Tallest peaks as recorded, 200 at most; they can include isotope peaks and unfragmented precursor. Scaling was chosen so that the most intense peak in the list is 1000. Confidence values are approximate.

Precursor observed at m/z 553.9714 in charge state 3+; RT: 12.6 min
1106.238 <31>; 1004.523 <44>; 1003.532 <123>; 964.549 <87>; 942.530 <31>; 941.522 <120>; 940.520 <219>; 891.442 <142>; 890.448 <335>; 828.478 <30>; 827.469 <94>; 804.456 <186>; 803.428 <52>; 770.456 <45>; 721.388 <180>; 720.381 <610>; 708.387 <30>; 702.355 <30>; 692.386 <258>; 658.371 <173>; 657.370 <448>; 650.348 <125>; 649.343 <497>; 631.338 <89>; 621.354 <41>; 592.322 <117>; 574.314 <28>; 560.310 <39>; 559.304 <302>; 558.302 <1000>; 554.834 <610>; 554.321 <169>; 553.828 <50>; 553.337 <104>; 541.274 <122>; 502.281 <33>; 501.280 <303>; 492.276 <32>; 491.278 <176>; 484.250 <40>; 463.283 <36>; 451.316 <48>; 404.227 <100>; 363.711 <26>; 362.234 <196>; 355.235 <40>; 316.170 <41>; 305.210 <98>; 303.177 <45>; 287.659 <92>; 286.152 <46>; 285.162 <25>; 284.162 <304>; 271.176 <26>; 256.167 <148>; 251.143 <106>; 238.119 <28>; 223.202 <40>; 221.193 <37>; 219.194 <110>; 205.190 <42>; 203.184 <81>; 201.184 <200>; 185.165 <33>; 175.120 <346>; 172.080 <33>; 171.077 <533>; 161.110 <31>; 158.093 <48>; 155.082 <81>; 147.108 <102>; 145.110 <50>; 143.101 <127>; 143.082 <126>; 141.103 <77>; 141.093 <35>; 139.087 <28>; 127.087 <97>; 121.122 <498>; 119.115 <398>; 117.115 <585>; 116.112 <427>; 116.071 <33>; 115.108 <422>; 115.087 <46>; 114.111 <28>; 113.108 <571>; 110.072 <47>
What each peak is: 175.120 (y1), 303.177 (y3), 404.227 (y4), 501.280 (y5), 251.143 (y5^2+), 558.302 (y6), 657.370 (y7), 770.456 (y8), 827.469 (y9), 940.520 (y10), 362.234 (b1), 491.278 (b2), 592.322 (b3), 649.343 (b4), 720.381 (b5), 890.448 (b7), 1003.532 (b8), 158.093 (y1-NH3), 286.152 (y3-NH3), 484.250 (y5-NH3), 541.274 (y6-NH3), 574.314 (b3-H2O), 631.338 (b4-H2O), 463.283 (a2), 621.354 (a4), 692.386 (a5), 127.087 (internal-GP-CO), 143.082 (internal-P(ox)G-CO), 155.082 (internal-GP), 171.077 (internal-P(ox)G), 284.162 (internal-P(ox)GL), 305.210 (whole tag), 113.108 (tag reporter), 114.111 (tag reporter), 115.108 (tag reporter), 116.112 (tag reporter), 117.115 (tag reporter), 119.115 (tag reporter), 121.122 (tag reporter), 172.080 (internal-P(ox)G iso1), 502.281 (y5 iso1), 559.304 (y6 iso1), 560.310 (y6 iso2), 650.348 (b4 iso1), 658.371 (y7 iso1), 721.388 (b5 iso1), 828.478 (y9 iso1), 941.522 (y10 iso1), 942.530 (y10 iso2)
Rank 1: (itraq8)-GETGAP(ox)GLVGPTGAR, high, 90%
Modifications: an iTRAQ 8-plex tag on the N-terminus and oxidation on P6; Chemical formula: C63[13C]7H118N21[15N]O24; Theoretical neutral mass: 1658.8895 Da; Intensity explained: 77%; Backbone bonds with an ion: 13 of 14; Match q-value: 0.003; Protein match: Collagen type I alpha 1 (COLlA1, E2GK07); Residues: 767-781; Organism: Ctenopharyngodon idella; Order not shown by the fragments: G13-A14

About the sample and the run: Sample organism: Ctenopharyngodon idella. Protease used: trypsin. Spectrometer: Q Exactive.